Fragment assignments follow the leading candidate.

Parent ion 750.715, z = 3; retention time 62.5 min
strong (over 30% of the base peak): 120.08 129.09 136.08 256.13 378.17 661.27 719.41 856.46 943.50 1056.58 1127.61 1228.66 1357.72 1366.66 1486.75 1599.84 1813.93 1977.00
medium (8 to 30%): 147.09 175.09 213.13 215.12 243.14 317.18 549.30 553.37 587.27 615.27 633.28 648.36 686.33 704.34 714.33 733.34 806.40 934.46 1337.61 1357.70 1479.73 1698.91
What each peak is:
549.30 y5
648.36 y6 +V
719.41 y7 +A
856.46 y8 +H
943.50 y9 +S
1056.58 y10 +I
1127.61 y11 +A
1228.66 y12 +T
1357.70 y13 +E
1486.75 y14 +E
1599.84 y15 +I
1698.91 y16 +V
1813.93 y17 +D
1977.00 y18 +Y
256.13 b3-H2O
633.28 b6-H2O
243.14 int IE
378.17 int VYD
136.08 immonium Y
Likeliest peptide: SSVYDVIEETAISHAVSLSSR
Estimated probability: 99%
Next best: -
Chemical formula: C96H156N26O36
Theoretical neutral mass: 2249.1176 Da
Backbone bonds with an ion: 14 of 20
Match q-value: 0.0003

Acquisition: The proteins underwent trypsin digestion.